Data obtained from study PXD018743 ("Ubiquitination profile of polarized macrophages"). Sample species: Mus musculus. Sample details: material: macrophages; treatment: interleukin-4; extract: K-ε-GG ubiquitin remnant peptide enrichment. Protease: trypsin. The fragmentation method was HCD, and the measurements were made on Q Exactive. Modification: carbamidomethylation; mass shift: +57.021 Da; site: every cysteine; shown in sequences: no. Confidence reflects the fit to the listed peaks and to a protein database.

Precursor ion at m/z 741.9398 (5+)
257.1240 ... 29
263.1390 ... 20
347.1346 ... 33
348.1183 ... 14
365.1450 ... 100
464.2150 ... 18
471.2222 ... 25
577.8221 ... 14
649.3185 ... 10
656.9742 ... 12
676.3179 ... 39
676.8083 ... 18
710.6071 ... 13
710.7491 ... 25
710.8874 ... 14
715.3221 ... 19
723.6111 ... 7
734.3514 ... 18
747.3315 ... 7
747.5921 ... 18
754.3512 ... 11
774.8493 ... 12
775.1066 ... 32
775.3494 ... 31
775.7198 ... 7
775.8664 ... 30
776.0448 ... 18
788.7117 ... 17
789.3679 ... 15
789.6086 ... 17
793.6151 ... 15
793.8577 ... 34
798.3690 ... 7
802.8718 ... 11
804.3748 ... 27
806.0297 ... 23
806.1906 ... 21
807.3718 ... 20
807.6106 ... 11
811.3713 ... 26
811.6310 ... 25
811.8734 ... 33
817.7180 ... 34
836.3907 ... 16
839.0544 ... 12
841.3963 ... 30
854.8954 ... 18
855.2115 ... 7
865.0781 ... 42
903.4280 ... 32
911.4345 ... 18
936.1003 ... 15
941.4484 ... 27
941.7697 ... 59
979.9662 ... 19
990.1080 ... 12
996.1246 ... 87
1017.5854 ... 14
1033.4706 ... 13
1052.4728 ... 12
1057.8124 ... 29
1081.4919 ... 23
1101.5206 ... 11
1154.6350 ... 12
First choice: NSYVAGQYDDAASYK(+114.04)HLNSHMNALHQGMQANR
Conf.: 99%
PTMs: a diglycine remnant of ubiquitin on K15
Formula: C155H233N51O52S2
Monoisotopic mass: 3704.6597 Da
Error: +0.8 ppm
Intensity explained: 54%
Backbone bonds with an ion: 18 of 31
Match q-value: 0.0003
Source protein: Glucose-6-phosphate 1-dehydrogenase X (G6pdx, Q00612)
Position in protein: 105-136
Organism: Mus musculus
Fragment annotation: 365.1450 b3, 996.1246 y25³⁺, 941.7697 y24³⁺, 865.0781 y22³⁺, 676.3179 y6, 817.7180 y20³⁺, 347.1346 b3-H2O, 903.4280 y23³⁺, 841.3963 y21³⁺, 257.1240 int(AGQ), 1057.8124 y27³⁺, 804.3748 y7, 941.4484 y8, 471.2222 y8²⁺, 1081.4919 y28³⁺, 263.1390 int(YV), 979.9662 y17²⁺, 734.3514 y18³⁺, 464.2150 b4, 854.8954 y15²⁺, 911.4345 y16²⁺, 788.7117 y19³⁺, 789.3679 y14-NH3²⁺, 348.1183 b3-NH3, 754.3512 y13²⁺